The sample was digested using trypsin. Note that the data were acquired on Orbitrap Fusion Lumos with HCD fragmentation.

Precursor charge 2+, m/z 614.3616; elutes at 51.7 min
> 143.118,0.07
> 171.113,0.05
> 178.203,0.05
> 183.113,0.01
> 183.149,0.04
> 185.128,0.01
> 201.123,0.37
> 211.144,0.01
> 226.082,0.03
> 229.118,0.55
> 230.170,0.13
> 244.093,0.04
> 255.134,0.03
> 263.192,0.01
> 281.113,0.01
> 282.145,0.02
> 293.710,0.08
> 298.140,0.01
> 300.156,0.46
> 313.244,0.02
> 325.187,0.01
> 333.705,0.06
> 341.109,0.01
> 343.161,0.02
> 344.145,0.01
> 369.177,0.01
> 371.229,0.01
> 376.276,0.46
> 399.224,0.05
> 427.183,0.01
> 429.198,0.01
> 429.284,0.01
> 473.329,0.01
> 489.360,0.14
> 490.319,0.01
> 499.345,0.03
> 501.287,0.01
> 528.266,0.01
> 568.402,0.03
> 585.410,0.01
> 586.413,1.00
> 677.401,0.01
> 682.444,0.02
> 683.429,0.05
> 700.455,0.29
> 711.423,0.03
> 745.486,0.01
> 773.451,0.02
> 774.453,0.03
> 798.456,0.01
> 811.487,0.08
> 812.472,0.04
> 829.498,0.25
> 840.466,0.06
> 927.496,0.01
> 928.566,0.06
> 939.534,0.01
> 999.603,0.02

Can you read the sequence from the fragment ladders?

The neutral mass calculated from the precursor m/z 614.3616 and charge 2+ is 1226.709 Da.

From the C-terminus, the y series, with water plus one proton (19.018) as its origin:
y1 376.276: +357.258 = K(+229.16)
y2 489.360: +113.084 = L/I
y3 586.413: +97.053 = P
y4 700.455: +114.042 = N
y5 829.498: +129.043 = E
y6 928.566: +99.068 = V
y7 999.603: +71.037 = A
Interval from the last y ion to the full peptide (MH+): 228.11 = a gap that could be D + L/I, or E + V, or M + P

b series | from N-terminus | start H+ (1.007):
b2 229.118: +228.111 = a gap that could be D + L/I, or E + V, or M + P
b3 300.156: +71.038 = A
b4 399.224: +99.068 = V
b5 528.266: +129.042 = E

Partial sequence: [228.111 Da]AVENPLK(tmt). Mass does not tell L from I, so L stands for either.

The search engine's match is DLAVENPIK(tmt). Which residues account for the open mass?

228.111 = DL (calculated 228.111)
Total: 1226.707 Da calculated, 1226.709 Da from the precursor.

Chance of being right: 99%
Matched peaks:
376.276 y1
489.360 y2
586.413 y3
700.455 y4
829.498 y5
928.566 y6
999.603 y7
229.118 b2
300.156 b3
399.224 b4
528.266 b5
568.402 y3-H2O
682.444 y4-H2O
683.429 y4-NH3
811.487 y5-H2O
812.472 y5-NH3
282.145 b3-H2O
201.123 a2
371.229 a4
143.118 int AV-CO
171.113 int AV
183.149 int PI-CO
185.128 int LA
211.144 int PI
226.082 int EN-H2O
244.093 int EN
325.187 int NPI
343.161 int VEN
230.170 tag ion